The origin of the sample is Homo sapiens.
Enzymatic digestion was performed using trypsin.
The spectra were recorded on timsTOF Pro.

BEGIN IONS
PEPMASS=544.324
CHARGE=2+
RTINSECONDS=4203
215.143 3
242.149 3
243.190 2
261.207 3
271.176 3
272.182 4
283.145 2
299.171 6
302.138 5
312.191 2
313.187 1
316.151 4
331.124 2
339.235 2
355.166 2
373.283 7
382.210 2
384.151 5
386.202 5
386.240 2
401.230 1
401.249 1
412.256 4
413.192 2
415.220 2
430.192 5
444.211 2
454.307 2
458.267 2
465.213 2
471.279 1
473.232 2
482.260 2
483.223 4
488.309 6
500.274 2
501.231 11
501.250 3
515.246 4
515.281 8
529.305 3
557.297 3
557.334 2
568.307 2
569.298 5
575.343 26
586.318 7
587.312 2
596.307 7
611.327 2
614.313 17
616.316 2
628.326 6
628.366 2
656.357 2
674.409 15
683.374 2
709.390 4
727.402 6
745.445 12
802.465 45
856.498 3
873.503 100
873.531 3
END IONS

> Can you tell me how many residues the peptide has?
The peptide is 11 residues long.

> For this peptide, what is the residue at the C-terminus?
That is lysine (K).

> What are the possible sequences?
1. TLAGAVSDLLK | 99%

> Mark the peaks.
y3: 373.283
y4: 488.309
y5: 575.343
y6: 674.409
y7: 745.445
y8: 802.465
y9: 873.503
b2: 215.143
y4-NH3: 471.279
y5-H2O: 557.334
internal LAG: 242.149
internal AGAV: 299.171
internal VSD: 302.138
internal LAGA: 313.187
internal SDL: 316.151
internal VSDL: 415.220

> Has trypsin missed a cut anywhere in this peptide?
Missed cleavages: none.

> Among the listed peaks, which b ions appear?
b2.